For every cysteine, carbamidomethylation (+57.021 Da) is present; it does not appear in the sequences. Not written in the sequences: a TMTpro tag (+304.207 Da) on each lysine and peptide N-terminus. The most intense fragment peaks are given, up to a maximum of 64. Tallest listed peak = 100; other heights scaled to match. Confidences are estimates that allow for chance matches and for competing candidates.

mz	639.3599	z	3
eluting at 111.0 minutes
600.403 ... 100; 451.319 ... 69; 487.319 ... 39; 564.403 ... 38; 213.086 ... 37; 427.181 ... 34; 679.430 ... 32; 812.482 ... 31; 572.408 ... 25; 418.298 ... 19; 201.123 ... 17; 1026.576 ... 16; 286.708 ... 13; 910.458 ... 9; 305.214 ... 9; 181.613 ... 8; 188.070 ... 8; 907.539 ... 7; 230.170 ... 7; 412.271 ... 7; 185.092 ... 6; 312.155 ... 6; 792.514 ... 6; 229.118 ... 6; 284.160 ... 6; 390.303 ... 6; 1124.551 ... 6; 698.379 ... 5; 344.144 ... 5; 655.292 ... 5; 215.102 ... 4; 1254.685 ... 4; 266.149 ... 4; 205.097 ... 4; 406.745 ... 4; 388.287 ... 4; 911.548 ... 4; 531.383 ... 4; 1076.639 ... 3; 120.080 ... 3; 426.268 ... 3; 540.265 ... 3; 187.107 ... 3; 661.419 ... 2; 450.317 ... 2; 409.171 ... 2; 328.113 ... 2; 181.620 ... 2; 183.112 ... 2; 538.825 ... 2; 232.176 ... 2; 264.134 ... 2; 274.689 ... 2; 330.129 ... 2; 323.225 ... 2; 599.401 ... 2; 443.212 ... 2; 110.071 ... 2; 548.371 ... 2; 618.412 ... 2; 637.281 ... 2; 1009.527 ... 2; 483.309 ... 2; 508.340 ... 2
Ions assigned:
internal-PD-CO: 185.092
internal-DV-CO: 187.107
internal-DL-CO: 201.123
internal-PD: 213.086
internal-DV: 215.102
internal-DL: 229.118
whole tag: 305.214
internal-PDV: 312.155
internal-DVD: 330.129
internal-DLD: 344.144
a1: 390.303
b1: 418.298
internal-PDVD: 427.181
internal-DVDL: 443.212
y1: 451.319
b2-H3PO4: 487.319
internal-PDVDL: 540.265
y2: 564.403
b3-H3PO4: 600.403
internal-PDVDLD: 655.292
y3-H2O: 661.419
y3: 679.430
b3: 698.379
y4: 792.514
b5-H3PO4: 812.482
y5: 907.539
b5: 910.458
b6-H3PO4: 911.548
b6: 1009.527
b7-H3PO4: 1026.576
b7: 1124.551
b9-H3PO4: 1254.685
Possible peptides:
  IS(+79.97)IPDVDLDLK - 99%
PTMs: phosphorylation on S2
Calculated monoisotopic mass: 1915.0564 Da
Precursor mass error: +0.7 ppm
Bonds covered: 8 of 10
Protein: Neuroblast differentiation-associated protein AHNAK (AHNAK, Q09666)
Location: 4849-4859
Organism: Homo sapiens
Precursor neutral mass: 1915.058 Da
Order taken from the database: S2-I3, P4-D5

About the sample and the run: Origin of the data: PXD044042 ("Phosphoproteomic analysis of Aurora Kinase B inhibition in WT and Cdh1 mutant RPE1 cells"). The sample was obtained from Homo sapiens. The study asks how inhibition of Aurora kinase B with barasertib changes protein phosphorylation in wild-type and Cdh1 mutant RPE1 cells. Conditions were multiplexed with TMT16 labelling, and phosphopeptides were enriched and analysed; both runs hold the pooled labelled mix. Sample details: strain: RPE1; material: cells; tmt mix: wild type and Cdh1 mutant, barasertib and untreated. Proteolysis: trypsin. How were the spectra acquired? On Orbitrap Eclipse, using HCD.